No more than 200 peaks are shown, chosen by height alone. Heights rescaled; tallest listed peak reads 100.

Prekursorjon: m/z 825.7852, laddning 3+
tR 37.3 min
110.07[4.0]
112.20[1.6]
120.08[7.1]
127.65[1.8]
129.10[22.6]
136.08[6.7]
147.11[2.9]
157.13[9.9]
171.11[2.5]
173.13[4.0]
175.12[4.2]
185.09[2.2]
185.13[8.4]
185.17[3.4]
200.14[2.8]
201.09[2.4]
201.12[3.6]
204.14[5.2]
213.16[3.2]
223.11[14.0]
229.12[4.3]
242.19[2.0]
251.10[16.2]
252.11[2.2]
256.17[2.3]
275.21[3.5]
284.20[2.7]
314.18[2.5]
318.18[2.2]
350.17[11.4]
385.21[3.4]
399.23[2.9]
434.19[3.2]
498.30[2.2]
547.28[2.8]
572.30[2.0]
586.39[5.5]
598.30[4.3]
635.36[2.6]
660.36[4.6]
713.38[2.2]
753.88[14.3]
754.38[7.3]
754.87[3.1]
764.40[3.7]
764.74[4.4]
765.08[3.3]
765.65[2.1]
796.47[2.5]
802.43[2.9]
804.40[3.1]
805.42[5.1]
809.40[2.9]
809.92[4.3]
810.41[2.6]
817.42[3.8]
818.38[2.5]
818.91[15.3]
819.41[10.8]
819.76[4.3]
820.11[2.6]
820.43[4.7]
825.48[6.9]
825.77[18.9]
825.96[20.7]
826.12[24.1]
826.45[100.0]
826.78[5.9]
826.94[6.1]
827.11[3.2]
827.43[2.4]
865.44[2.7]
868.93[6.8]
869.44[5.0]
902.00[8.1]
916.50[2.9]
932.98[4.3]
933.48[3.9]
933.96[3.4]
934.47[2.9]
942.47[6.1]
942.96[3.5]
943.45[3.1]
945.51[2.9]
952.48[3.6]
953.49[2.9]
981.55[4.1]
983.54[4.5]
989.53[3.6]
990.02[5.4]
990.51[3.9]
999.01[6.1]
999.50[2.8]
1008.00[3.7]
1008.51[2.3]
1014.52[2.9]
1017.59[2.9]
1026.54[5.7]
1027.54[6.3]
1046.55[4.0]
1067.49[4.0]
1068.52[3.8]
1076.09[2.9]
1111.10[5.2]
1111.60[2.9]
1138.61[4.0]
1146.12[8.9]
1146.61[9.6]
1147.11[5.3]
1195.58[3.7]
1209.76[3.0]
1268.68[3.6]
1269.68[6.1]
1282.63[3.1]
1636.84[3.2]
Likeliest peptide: no confident match
Measured neutral mass: 2474.334 Da

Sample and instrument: Origin (species): Desulfofundulus sp. TPOSR. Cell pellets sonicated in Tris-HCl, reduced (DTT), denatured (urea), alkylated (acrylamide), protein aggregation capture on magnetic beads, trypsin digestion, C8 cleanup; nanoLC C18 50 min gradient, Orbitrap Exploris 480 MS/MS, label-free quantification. Experimental condition: strain: TPOSR (DSM 110707); genome: GCF_011393055.1; material: cells; treatment: lactate (20 mM) as electron donor; time: mid-exponential phase. Cleavage enzyme: trypsin. The spectra come from Orbitrap Exploris 480, and fragmentation was by HCD.